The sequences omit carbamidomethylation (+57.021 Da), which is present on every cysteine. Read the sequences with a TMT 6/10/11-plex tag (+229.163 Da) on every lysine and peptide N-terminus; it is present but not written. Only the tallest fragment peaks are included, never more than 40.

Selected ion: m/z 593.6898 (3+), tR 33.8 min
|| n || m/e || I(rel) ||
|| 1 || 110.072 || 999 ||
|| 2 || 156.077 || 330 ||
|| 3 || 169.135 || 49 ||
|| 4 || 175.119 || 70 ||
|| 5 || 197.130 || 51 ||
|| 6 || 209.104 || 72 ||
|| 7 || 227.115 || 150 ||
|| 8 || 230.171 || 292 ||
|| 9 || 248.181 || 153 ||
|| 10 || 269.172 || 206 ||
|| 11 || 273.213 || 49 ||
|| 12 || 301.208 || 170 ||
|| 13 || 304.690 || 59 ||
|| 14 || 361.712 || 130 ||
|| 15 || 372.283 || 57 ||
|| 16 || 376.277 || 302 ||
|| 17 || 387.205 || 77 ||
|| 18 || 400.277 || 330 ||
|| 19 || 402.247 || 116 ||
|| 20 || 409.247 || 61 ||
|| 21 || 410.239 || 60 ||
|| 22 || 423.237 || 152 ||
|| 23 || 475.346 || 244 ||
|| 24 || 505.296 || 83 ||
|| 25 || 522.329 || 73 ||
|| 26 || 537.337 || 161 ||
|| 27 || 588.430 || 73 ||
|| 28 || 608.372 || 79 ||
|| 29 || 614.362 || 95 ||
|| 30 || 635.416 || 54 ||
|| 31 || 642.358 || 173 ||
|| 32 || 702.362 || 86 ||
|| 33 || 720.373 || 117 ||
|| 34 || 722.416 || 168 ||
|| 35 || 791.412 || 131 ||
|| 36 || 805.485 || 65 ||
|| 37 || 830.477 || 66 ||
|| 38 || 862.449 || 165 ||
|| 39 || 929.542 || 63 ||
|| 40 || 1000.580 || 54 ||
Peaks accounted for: {"110.072": "imm. H", "156.077": "y1", "169.135": "PV-CO internal", "197.130": "PV internal", "209.104": "y2-H2O", "227.115": "y2", "230.171": "cleaved tag", "269.172": "b3++", "273.213": "a1", "301.208": "b1", "304.690": "b4++", "361.712": "b5++", "372.283": "a2", "400.277": "b2", "409.247": "PPTL internal", "410.239": "b6++", "423.237": "y4", "522.329": "PPTLL internal", "537.337": "b3", "608.372": "b4", "635.416": "PPTLLL internal", "722.416": "b5"}
Best match: AVHANPPTLLLPVAH - 0.99
Modifications: only the fixed ones
Chemical formula: C80[13C]4H136N21[15N]O20
Precursor mass error: +3.9 ppm
Share of listed intensity explained: 64%
Cleavages seen: 9 of 14
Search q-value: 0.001
Protein's organism: Homo sapiens
Cleavage: one end was not made by the enzyme

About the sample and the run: Taxonomy: Homo sapiens. enzyme=trypsin. The peptide ions were fragmented by HCD; the mass spectrometer was Q Exactive.